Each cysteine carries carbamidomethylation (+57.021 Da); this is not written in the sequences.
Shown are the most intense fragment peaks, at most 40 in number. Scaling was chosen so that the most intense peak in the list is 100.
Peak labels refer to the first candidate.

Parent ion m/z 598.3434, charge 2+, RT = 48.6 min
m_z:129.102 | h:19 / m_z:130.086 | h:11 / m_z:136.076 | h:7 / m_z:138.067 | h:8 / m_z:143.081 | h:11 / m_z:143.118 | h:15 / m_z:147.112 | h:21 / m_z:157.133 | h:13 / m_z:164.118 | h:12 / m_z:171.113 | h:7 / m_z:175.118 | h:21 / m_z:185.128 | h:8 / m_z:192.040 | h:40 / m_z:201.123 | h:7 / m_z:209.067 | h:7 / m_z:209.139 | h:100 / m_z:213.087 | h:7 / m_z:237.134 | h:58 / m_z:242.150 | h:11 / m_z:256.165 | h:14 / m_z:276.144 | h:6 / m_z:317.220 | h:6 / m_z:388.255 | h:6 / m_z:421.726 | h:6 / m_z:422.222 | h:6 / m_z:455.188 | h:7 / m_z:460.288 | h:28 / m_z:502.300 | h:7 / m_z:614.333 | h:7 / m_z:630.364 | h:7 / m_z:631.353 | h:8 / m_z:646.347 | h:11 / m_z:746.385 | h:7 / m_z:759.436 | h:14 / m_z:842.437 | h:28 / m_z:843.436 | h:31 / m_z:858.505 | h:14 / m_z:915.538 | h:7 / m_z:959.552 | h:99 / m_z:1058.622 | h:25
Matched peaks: 175.118 -> y1 +R, 460.288 -> y4 +TAI, 646.347 -> y6 +AD, 759.436 -> y7 +L, 858.505 -> y8 +V, 959.552 -> y9 +T, 1058.622 -> y10 +V, 237.134 -> b2 +HV, 209.139 -> a2, 157.133 -> int LA-CO, 185.128 -> int LA, 201.123 -> int VT
Candidates, best first:
  HVTVLADTAIR (prob. 99%)
PTMs: none | Precursor mass error: +0.1 ppm | Intensity explained: 55% | Bond coverage: 7 of 10 | Protein: ATP synthase epsilon chain (atpC, Q1LHL1) | Position in protein: 75-85 | Organism: Cupriavidus metallidurans | Observed mass: 1194.672 Da | Peptide ends: one end was not made by the enzyme

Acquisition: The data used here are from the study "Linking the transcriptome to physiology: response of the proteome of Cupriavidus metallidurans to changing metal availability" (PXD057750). Organism of origin: Cupriavidus metallidurans CH34. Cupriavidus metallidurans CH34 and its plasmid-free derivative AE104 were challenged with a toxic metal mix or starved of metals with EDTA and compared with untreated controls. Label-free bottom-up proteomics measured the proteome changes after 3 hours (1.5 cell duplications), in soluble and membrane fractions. Experimental condition: medium: Tris-buffered mineral salt medium with sodium gluconate. Digestion protease: trypsin. Run on Orbitrap Exploris 480, fragmented with HCD.